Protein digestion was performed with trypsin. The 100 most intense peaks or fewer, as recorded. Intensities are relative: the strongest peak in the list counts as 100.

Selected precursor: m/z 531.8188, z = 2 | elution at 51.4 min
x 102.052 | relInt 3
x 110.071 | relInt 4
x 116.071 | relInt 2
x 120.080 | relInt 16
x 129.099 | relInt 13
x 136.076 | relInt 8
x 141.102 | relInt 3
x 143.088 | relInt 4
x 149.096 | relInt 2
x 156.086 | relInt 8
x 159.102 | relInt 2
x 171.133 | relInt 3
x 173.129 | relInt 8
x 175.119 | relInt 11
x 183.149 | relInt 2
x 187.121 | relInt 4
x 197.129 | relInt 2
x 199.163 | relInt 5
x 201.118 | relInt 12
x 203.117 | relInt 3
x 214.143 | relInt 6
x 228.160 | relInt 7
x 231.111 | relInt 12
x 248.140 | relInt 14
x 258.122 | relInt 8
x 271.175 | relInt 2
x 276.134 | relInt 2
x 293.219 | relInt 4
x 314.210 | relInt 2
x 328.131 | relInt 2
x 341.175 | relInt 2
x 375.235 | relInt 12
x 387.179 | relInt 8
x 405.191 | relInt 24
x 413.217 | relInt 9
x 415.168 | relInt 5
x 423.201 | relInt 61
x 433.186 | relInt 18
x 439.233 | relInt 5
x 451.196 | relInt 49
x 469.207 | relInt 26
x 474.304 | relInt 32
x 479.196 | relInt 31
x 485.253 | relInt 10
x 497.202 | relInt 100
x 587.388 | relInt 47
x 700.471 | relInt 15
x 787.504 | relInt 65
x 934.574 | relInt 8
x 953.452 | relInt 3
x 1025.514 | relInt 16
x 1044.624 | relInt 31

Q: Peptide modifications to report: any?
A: No, none.

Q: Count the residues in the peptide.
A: Its length is 9 residues.

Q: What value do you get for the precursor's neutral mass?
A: 1061.623 Da, obtained as 2 × (m/z − 1.00728).

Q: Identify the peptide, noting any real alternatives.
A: {"QFSIIVSLR": "very high"}

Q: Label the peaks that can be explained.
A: 120.08: imm F; 175.12: y_1; 248.14: a_2; 258.12: b_2-H2O; 271.18: y_2-NH3; 276.13: b_2; 375.24: y_3; 474.30: y_4; 587.39: y_5; 700.47: y_6; 787.50: y_7; 934.57: y_8